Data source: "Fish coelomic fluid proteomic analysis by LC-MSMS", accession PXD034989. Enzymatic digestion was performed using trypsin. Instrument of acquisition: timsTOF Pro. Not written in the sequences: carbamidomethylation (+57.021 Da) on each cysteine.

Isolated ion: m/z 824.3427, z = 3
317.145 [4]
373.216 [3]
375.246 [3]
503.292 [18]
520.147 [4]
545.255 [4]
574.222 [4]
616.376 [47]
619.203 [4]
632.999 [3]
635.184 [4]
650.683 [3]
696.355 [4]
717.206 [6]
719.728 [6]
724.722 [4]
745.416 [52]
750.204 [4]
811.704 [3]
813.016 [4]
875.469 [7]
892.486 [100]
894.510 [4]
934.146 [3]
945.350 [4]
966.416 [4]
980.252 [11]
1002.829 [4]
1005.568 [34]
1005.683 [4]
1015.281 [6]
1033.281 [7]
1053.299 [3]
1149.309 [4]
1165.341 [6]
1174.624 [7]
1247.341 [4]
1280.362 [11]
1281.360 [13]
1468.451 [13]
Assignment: SDDSDDDDDANDWLFELQSLR
Probability correct: 99%
Theoretical neutral mass: 2470.0044 Da; Precursor mass error: +0.7 ppm; Bonds covered: 11 of 20
Fragment assignments:
m/z 373.216: y6++
m/z 503.292: y4
m/z 520.147: b5
m/z 616.376: y5
m/z 635.184: b6
m/z 745.416: y6
m/z 750.204: b7
m/z 875.469: y7-NH3
m/z 892.486: y7
m/z 980.252: b9
m/z 1005.568: y8
m/z 1033.281: b10-H2O
m/z 1165.341: b11
m/z 1174.624: y9-NH3
m/z 1280.362: b12
m/z 1281.360: b12 13C